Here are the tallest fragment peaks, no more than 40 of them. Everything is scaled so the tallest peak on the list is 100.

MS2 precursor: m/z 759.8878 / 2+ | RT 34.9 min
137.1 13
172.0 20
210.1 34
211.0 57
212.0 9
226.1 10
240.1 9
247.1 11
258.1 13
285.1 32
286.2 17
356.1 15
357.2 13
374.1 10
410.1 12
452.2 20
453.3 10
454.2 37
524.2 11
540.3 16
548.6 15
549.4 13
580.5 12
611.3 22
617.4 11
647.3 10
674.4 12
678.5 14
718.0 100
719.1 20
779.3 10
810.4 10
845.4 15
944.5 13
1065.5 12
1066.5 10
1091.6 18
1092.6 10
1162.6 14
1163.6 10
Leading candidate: FVIHNEPIDPSDK(+8)
Confidence: high, 99%
Modifications: a heavy SILAC label on K13
Formula: C62[13C]6H103N15[15N]2O22
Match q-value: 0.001
From protein: Long-chain-fatty-acid--CoA ligase 4 (FAA4, P47912)
Measured neutral mass: 1517.761 Da
Residues the ladder does not order: F1-V2, H4-N5, P7-D9, S11-K13
Interpreted peaks: [(454.2, "y4"), (779.3, "y7"), (580.5, "y10++"), (247.1, "b2"), (611.3, "b5"), (1065.5, "b9"), (1162.6, "b10"), (137.1, "y1-H2O"), (1163.6, "b10 isotope")]

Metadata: Origin (species): Saccharomyces cerevisiae. Proteolytic enzyme: trypsin. Note that the data were acquired on Orbitrap Fusion with HCD fragmentation. Fragment tolerance: 0.5 m/z.